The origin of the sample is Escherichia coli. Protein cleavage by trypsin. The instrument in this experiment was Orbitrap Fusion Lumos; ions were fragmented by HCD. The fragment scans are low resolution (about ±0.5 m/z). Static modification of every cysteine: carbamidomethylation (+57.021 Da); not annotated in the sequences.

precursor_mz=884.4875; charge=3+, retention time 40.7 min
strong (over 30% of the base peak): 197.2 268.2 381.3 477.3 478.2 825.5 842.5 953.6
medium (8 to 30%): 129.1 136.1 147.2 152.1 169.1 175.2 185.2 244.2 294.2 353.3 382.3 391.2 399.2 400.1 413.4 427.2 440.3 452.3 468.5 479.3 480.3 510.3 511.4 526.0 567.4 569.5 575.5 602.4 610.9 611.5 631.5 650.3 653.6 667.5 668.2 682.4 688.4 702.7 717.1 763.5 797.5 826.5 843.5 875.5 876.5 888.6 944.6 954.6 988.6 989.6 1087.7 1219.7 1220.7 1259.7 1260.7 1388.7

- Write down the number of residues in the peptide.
  Length: 26 residues.

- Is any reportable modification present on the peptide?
  None to report.

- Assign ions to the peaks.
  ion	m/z
y1+ +K	147.2
y2+ +F	294.2
y3+ +S	381.3
y4+ +P	478.2
y6+ +GD	650.3
y7+ +I	763.5
y8+ +L	876.5
y13+	1219.7
b5+	631.5
b6+ +G	688.4
b7+ +H	825.5
b7++	413.4
b8+ +K	953.6
b8++	477.3
b9++ +P	526.0
b10++ +V	575.5
b12++ +AL	667.5
b18++	888.6
a7+	797.5
a1+ or y1-H2O+	129.1
b22++ or y11-H2O+	1087.7
y3+ iso1	382.3
y4+ iso1	479.3
b7+ iso1	826.5
b8+ iso1	954.6

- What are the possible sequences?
  RFQQAGHKPVALVGGATGLIGDPSFK (very high)

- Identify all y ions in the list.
  y1, y2, y3, y4, y6, y7, y8 and y13.

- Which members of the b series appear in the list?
  b5, b6, b7, b8, b9, b10, b12 and b18.

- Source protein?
  Tyrosine--tRNA ligase (tyrS, P0AGK0), residues 60 to 85.

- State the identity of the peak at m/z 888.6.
  m/z 888.6 is labelled b18++, which refers to the first 18 residues (RFQQAGHKPVALVGGATG), charge 2+.